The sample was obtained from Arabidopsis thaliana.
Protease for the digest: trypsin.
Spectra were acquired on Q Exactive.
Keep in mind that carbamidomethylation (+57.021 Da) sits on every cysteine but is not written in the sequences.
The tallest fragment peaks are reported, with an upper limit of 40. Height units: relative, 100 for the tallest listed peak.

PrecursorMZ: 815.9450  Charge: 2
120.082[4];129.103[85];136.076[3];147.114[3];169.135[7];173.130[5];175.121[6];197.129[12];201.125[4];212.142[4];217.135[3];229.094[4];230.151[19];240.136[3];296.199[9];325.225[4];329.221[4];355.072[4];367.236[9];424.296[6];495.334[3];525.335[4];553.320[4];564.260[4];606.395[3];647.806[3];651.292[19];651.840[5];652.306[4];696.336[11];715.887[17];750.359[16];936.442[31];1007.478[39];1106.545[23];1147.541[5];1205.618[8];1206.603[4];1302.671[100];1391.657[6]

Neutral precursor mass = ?
1629.875 Da, i.e. (m/z − 1.00728) × 2.

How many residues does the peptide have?
15 amino acid residues.

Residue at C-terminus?
R (arginine).

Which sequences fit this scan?
VTKPVVAWVSGTCAR, 0.99

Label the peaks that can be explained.
169.135 -> int(PV-28) | 173.130 -> a2 | 175.121 -> y1 | 197.129 -> int(PV) | 201.125 -> b2 | 212.142 -> int(TK-18) | 230.151 -> int(TK) | 296.199 -> int(PVV) | 325.225 -> int(KPV) | 329.221 -> b3 | 367.236 -> int(PVVA) | 424.296 -> int(KPVV) | 553.320 -> int(PVVAW) | 564.260 -> y5 | 651.292 -> y6 | 651.840 -> y12(2+) | 715.887 -> y13(2+) | 750.359 -> y7 | 936.442 -> y8 | 1007.478 -> y9 | 1106.545 -> y10 | 1205.618 -> y11 | 1302.671 -> y12

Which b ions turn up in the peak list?
b2 and b3.